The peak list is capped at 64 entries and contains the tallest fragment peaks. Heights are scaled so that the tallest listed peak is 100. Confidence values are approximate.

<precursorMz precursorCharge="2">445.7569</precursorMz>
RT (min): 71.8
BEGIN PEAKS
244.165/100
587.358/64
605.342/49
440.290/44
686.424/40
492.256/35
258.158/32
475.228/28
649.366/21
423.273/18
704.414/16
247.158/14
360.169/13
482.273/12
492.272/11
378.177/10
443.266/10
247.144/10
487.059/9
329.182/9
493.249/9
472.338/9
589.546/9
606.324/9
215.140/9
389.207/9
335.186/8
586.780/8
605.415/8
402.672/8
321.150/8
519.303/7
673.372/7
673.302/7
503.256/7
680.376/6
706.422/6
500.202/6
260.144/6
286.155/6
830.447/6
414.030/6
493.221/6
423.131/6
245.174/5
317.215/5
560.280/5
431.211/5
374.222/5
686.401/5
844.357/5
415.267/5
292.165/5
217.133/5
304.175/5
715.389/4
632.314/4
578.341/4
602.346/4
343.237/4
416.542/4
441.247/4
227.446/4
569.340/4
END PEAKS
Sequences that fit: {"GFVFPVPK": "99%"}
Molecular formula: C46H67N9O9
Mass error: -7.8 ppm
Explained intensity: 33%
Backbone bonds with an ion: 5 of 7
From protein: Large ribosomal subunit protein uL29m (mrpl4, P87232)
Protein's organism: Schizosaccharomyces pombe
Marked peaks:
BEGIN PEAKS
244.165/100 "y2"
587.358/64 "y5"
605.342/49 "unknown"
440.290/44 "y4"
686.424/40 "y6"
492.256/35 "unknown"
258.158/32 "unknown"
475.228/28 "unknown"
649.366/21 "unknown"
423.273/18 "unknown"
704.414/16 "unknown"
247.158/14 "unknown"
360.169/13 "unknown"
482.273/12 "unknown"
492.272/11 "unknown"
378.177/10 "unknown"
443.266/10 "internal-VFPV"
247.144/10 "unknown"
487.059/9 "unknown"
329.182/9 "unknown"
493.249/9 "unknown"
472.338/9 "unknown"
589.546/9 "unknown"
606.324/9 "unknown"
215.140/9 "unknown"
389.207/9 "unknown"
335.186/8 "unknown"
586.780/8 "unknown"
605.415/8 "unknown"
402.672/8 "unknown"
321.150/8 "unknown"
519.303/7 "unknown"
673.372/7 "unknown"
673.302/7 "unknown"
503.256/7 "unknown"
680.376/6 "unknown"
706.422/6 "unknown"
500.202/6 "unknown"
260.144/6 "unknown"
286.155/6 "b3-H2O"
830.447/6 "unknown"
414.030/6 "unknown"
493.221/6 "unknown"
423.131/6 "unknown"
245.174/5 "unknown"
317.215/5 "unknown"
560.280/5 "unknown"
431.211/5 "unknown"
374.222/5 "unknown"
686.401/5 "unknown"
844.357/5 "unknown"
415.267/5 "unknown"
292.165/5 "unknown"
217.133/5 "unknown"
304.175/5 "unknown"
715.389/4 "unknown"
632.314/4 "unknown"
578.341/4 "unknown"
602.346/4 "unknown"
343.237/4 "y3"
416.542/4 "unknown"
441.247/4 "unknown"
227.446/4 "unknown"
569.340/4 "unknown"
END PEAKS

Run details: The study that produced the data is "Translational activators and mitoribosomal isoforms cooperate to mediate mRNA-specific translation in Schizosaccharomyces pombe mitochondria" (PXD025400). Sample origin: Schizosaccharomyces pombe 927. The study identifies translational activators (Cbp7, Cbp8) and partners controlling Cytb and Cox1 synthesis in fission yeast mitochondria. cMyc-tagged Cbp7, Mrh5 and Ppr4 were immunoprecipitated from mitochondrial extracts, with an untagged wild type as control, and co-purifying proteins were identified by LC-MS/MS. Conditions of this sample: material: mitochondria; extract: anti-cMyc immunoprecipitate. Digest: trypsin. Acquired on timsTOF Pro.